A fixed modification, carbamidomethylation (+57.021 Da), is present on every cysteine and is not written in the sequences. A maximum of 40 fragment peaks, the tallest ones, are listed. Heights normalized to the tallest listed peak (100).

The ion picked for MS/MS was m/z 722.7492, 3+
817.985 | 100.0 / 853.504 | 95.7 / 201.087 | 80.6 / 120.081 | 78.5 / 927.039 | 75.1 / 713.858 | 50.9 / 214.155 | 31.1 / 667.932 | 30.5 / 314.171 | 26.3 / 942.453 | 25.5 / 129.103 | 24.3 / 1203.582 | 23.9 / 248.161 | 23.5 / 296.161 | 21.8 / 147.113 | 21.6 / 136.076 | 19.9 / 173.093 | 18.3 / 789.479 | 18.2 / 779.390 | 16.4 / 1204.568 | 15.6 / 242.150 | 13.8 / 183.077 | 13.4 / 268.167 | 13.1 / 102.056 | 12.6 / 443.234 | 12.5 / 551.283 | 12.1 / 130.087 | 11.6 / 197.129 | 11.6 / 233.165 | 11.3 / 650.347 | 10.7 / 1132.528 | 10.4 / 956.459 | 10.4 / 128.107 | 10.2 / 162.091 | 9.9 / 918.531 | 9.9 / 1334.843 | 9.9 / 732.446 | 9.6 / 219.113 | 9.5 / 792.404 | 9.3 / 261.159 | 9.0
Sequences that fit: {"EAIFAGNEPAVARPVLLGITK": "fairly confident"}
Modified residues: none
Formula: C99H164N26O28
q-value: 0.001
From protein: DNA-directed RNA polymerase subunit beta' (rpoC, A0ABT6T964)
Precursor neutral mass: 2165.226 Da
Stretches of unproven order: E1-A2, P9-I19
Peak labels: {"y_1 +K": 147.113, "y_2 +T": 248.161, "y_13^2": 667.932, "y_14^2 +E": 732.446, "y_15^2 +N": 789.479, "y_16^2 +G": 817.985, "y_17^2 +A": 853.504, "y_18^2 +F": 927.039, "b_2 +EA": 201.087, "b_3 +I": 314.171, "y_1-18": 129.103, "y_1-17": 130.087, "y_18-17^2": 918.531, "b_2-18": 183.077, "b_3-18": 296.161, "b_4-18": 443.234, "a_1": 102.056, "a_2": 173.093, "int. PV": 197.129, "int. FA": 219.113, "int. IF-28": 233.165, "int. AVA": 242.150, "int. IF": 261.159, "int. PAV": 268.167, "imm F": 120.081}

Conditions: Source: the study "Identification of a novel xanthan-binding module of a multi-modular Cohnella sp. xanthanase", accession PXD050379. Species sampled: Cohnella sp. Peptides were generated by digestion with trypsin. Instrument: Q Exactive HF; fragmentation: HCD.